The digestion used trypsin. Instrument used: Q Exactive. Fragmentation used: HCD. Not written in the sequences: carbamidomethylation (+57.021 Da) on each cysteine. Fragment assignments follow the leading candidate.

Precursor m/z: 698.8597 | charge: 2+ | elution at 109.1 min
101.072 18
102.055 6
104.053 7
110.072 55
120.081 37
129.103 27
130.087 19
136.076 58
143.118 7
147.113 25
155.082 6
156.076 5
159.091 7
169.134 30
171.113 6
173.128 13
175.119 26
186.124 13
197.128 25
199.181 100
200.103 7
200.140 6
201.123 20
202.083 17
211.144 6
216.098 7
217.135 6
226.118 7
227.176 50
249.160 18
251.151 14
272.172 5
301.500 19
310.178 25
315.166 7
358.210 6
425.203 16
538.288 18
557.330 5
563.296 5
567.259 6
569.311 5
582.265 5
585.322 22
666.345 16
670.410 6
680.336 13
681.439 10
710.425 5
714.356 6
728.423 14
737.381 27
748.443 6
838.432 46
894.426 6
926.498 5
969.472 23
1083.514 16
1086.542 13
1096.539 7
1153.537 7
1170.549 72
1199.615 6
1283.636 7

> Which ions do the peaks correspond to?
[(101.072, "imm(Q)"), (104.053, "imm(M)"), (129.103, "y1-H2O"), (130.087, "y1-NH3"), (136.076, "imm(Y)"), (147.113, "y1"), (173.128, "int(LS-CO)"), (199.181, "a2"), (200.103, "int(AQ)"), (201.123, "int(LS)"), (202.083, "int(SN)"), (227.176, "b2"), (310.178, "y2"), (315.166, "int(LSN)"), (425.203, "y3"), (538.288, "y4"), (666.345, "y5"), (714.356, "b7-NH3"), (737.381, "y6"), (838.432, "y7"), (969.472, "y8"), (1083.514, "y9"), (1170.549, "y10"), (1283.636, "y11")]

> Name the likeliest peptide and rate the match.
1. ILSNMTAQLDYK	99%

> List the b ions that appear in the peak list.
b2.

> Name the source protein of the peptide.
Trifunctional enzyme subunit alpha, mitochondrial (HADHA, A0A8V0YB61, Gallus gallus), residues 458 to 469; it is shared, with other genes numbering 1.